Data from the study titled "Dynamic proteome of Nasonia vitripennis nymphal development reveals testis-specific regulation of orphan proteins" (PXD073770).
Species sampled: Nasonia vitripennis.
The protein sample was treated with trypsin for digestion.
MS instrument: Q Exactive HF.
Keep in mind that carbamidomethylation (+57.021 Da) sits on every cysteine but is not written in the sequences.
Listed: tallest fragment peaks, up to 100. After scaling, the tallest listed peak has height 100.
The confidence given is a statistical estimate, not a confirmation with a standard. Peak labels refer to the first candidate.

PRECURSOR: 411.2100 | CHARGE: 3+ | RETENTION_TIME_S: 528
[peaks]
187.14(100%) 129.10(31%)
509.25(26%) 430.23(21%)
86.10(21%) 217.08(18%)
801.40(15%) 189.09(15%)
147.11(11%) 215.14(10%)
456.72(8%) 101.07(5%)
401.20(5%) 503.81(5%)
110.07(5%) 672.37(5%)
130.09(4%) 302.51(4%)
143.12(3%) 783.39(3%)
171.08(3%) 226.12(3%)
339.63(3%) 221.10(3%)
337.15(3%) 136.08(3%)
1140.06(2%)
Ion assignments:
86.10 → immonium L/I
129.10 → y1-H2O+
130.09 → y1-NH3+
147.11 → y1+
187.14 → a2+
189.09 → internal SE-CO
215.14 → b2+
217.08 → internal SE
401.20 → y7++
430.23 → y4+
456.72 → y8-H2O++
509.25 → y9++
672.37 → y6+
783.39 → y7-H2O+
801.40 → y7+
Assignment: TISEENKPGEK
P(correct): 99%
Modified residues: none | Calculated monoisotopic mass: 1230.6092 Da | Mass error: -0.8 ppm | Protein match: Succinate dehydrogenase [ubiquinone] flavoprotein subunit, mitochondrial (100119074, A0A7M6UDF0) | Order not shown by the fragments: T1-I2, S3-E4, N6-K7, P8-E10